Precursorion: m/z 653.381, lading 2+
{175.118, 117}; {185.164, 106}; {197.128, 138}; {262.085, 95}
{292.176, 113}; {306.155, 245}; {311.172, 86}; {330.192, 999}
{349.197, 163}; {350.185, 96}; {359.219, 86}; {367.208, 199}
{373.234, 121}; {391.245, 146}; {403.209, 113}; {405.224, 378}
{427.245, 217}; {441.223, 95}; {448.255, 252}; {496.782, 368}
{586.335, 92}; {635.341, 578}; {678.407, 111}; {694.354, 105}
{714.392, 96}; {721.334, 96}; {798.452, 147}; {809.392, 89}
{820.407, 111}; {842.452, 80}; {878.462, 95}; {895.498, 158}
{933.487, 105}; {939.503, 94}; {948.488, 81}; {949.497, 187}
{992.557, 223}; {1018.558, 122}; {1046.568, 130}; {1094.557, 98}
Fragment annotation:
  175.118 y1 +R
  798.452 y7
  895.498 y8 +P
  448.255 y8++
  992.557 y9 +P
  496.782 y9++
  197.128 b2-H2O
Leading candidate: LTVPPPVIAENR (fairly high)
Modified residues: none; Elemental formula: C59H100N16O17; Calculated mass: 1304.7452 Da; Backbone bonds with an ion: 4 of 11; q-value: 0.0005; Precursor neutral mass: 1304.747 Da
Probable co-eluting peptide: VLPPLPQEM(ox)PQQTGVGPR (3+, m/z 654.02): y6 586.335, y7 714.392, y8 842.452, y9 939.503

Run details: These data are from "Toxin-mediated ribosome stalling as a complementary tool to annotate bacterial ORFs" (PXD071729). The sample analysed here came from Mycobacterium tuberculosis H37Rv. The proteins were cleaved with trypsin. The experiment used Orbitrap Eclipse as its mass spectrometer.